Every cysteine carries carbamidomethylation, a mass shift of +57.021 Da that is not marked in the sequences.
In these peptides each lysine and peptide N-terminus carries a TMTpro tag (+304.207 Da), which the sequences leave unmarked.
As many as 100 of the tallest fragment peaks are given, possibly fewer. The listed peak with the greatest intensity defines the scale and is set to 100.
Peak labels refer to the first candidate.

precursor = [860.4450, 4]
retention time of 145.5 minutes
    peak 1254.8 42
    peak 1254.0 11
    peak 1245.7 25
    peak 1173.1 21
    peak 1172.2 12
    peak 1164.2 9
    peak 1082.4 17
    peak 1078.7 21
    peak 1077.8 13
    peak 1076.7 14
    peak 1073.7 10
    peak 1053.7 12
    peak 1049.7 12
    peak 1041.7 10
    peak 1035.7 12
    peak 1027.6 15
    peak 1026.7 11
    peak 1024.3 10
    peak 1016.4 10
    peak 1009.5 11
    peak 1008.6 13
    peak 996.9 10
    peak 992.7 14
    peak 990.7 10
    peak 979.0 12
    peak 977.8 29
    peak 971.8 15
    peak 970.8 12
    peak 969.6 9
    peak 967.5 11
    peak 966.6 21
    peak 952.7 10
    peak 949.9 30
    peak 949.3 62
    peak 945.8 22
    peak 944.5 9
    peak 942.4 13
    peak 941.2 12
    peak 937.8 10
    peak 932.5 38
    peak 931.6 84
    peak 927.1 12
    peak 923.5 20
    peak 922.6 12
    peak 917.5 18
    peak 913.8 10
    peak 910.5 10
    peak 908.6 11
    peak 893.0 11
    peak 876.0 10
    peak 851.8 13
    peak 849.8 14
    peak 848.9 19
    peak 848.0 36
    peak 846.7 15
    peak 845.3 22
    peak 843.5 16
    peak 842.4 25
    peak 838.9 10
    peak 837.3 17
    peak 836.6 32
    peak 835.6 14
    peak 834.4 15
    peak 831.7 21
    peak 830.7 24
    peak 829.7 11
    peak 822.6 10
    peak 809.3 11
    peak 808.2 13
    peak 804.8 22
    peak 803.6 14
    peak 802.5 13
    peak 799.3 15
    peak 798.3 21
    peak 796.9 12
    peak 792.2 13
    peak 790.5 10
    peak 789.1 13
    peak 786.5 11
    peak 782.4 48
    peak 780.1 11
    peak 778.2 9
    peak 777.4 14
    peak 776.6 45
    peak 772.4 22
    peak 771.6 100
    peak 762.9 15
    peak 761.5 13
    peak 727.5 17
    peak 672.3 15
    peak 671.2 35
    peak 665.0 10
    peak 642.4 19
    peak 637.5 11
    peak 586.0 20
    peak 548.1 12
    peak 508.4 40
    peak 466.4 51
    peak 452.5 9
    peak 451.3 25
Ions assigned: 451.3 = y1+, 508.4 = y2+, 931.6 = y5+, 466.4 = y5++, 949.3 = y13++, 992.7 = y14++, 1078.7 = y16++, 966.6 = b6+, 922.6 = b15++, 1027.6 = b17++, 1173.1 = b19++, 1254.8 = b20++, 786.5 = b5-NH3+, 452.5 = y1+ M+1, 932.5 = y5+ M+1, 967.5 = b6+ M+1
Match: VGNVEYFGLGN(deam)SPGFPLQYYPYYGK (favoured, 70%) or VGN(deam)VEYFGLGNSPGFPLQYYPYYGK (outside chance, 15%)
Species: Homo sapiens
Neutral mass: 3437.751 Da

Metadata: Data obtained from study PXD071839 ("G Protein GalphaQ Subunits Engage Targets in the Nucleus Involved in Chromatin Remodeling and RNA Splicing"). Organism of origin: Homo sapiens. The sample: strain: HEK293A; material: cells; extract: streptavidin pulldown of biotinylated proteins; multiplexed conditions: Galphaq(Q209L)-TurboID, Galphaq(wild type)-TurboID, TurboID-CaaX control. Protease for the digest: trypsin. How were the spectra acquired? On Orbitrap Fusion, using CID. MS2 resolution: low (0.5 m/z tolerance).